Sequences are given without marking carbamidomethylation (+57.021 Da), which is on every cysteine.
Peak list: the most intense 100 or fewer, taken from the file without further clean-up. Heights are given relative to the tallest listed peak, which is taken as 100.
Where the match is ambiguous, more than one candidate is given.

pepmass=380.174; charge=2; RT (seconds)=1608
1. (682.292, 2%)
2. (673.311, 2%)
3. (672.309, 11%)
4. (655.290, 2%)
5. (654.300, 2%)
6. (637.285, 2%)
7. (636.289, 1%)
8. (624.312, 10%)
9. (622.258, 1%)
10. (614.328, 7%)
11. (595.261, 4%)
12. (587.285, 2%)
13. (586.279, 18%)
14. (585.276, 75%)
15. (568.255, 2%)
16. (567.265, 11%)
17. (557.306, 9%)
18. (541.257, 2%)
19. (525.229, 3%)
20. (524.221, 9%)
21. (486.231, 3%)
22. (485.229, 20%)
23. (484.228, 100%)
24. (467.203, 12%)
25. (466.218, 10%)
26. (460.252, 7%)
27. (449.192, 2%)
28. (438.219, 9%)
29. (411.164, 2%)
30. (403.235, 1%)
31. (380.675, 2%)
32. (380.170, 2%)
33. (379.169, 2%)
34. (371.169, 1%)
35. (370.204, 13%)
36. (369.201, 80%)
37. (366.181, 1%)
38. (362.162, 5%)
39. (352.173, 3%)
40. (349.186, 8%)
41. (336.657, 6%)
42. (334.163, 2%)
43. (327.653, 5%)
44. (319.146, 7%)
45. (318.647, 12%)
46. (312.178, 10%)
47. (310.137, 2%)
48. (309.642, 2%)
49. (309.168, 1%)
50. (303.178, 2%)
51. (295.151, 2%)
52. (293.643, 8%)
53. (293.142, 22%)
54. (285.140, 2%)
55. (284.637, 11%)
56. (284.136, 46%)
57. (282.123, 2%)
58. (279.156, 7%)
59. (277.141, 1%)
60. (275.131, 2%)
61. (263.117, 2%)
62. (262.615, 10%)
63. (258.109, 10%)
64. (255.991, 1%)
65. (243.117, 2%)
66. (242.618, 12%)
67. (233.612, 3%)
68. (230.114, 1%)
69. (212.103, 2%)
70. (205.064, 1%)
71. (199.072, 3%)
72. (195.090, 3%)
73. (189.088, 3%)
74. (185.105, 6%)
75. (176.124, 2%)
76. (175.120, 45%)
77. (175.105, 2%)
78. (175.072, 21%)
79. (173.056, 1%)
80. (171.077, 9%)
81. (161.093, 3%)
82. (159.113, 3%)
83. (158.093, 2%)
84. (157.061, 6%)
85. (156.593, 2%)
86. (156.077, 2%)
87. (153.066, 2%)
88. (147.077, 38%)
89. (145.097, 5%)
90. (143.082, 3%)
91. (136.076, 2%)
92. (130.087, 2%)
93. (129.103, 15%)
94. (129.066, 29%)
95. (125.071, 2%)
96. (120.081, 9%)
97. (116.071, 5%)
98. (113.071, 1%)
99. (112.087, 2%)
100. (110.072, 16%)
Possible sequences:
  SSTN[+0.9840]GHR (prob. 99%)
Mods: deamidation on N4 | Formula: C28H46N12O13 | Theoretical neutral mass: 758.3307 Da | Matched intensity: 73% | Organism: Homo sapiens | Measured neutral mass: 758.333 Da
Fragment annotation: 110.072 H immonium, 112.087 R-NH3 immonium, 147.077 a2, 157.061 b2-H2O, 158.093 y1-NH3, 161.093 internal-ST-CO, 171.077 internal-ST-H2O, 173.056 internal-N[+0.9840]G, 175.072 b2, 175.120 y1, 176.124 y1 M+1, 189.088 internal-ST, 195.090 internal-GH, 242.618 y4²⁺, 243.117 y4²⁺ M+1, 258.109 b3-H2O, 284.136 y5-H2O²⁺, 284.637 y5-H2O²⁺ M+1, 285.140 y5-H2O²⁺ M+2, 293.142 y5²⁺, 293.643 y5²⁺ M+1, 295.151 y2-NH3, 312.178 y2, 327.653 y6-H2O²⁺, 336.657 y6²⁺, 352.173 y3-NH3, 369.201 y3, 370.204 y3 M+1, 371.169 parent-H2O²⁺, 411.164 internal-TN[+0.9840]GH, 466.218 y4-H2O, 467.203 y4-NH3, 484.228 y4, 485.229 y4 M+1, 486.231 y4 M+2, 567.265 y5-H2O, 568.255 y5-NH3, 585.276 y5, 586.279 y5 M+1, 587.285 y5 M+2, 654.300 y6-H2O, 672.309 y6, 673.311 y6 M+1

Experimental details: Species of origin: Homo sapiens. MS2 fragmentation method: HCD.